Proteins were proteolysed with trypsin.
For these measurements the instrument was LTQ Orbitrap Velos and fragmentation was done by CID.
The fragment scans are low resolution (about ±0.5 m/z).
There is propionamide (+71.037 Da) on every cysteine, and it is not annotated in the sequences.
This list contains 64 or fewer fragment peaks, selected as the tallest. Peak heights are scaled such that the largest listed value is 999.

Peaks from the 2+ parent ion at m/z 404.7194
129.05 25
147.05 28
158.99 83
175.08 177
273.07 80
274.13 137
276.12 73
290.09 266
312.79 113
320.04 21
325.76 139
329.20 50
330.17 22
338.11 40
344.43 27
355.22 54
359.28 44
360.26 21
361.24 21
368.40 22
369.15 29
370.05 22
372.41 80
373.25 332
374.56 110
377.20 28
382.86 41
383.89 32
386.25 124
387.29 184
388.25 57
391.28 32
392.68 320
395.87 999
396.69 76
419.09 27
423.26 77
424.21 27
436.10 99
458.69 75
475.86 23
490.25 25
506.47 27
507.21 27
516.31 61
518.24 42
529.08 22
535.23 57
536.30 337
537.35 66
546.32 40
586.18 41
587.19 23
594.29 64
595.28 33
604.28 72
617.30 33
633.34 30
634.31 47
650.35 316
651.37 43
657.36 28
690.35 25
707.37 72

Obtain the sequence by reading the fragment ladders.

The uncharged mass of the precursor at m/z 404.7194 (2+) is 807.424 Da.

We read the y series from the C-terminus, starting from water plus a proton (19.018):
y1 175.08: +156.06 = R
y2 274.13: +99.05 = V
y3 373.25: +99.12 = V
y4 536.30: +163.05 = Y
y5 650.35: +114.05 = N
y6 707.37: +57.02 = G
Spacing between the final y ion and MH+: 101.06 = T

b series, N-terminal residue first, counted from a proton (1.007):
b2 158.99: +157.98 = a gap that may be A + S, or G + T (this step gives no order)
b3 273.07: +114.08 = N
b4 436.10: +163.03 = Y
b5 535.23: +99.13 = V
b6 634.31: +99.08 = V
(MH+ - H2O) less the final b ion: 156.11 = R

The peptide TGNYVVR is the match, with a theoretical mass of 807.424 Da.

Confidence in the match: 99%
Assignments: 158.99 b2 | 175.08 y1 | 273.07 b3 | 274.13 y2 | 325.76 y5^2+ | 355.22 y3-H2O | 373.25 y3 | 395.87 p-H2O^2+ | 419.09 b4-NH3 | 436.10 b4 | 535.23 b5 | 536.30 y4 | 537.35 y4 13C | 617.30 b6-NH3 | 633.34 y5-NH3 | 634.31 b6 | 650.35 y5 | 651.37 y5 13C | 690.35 y6-NH3 | 707.37 y6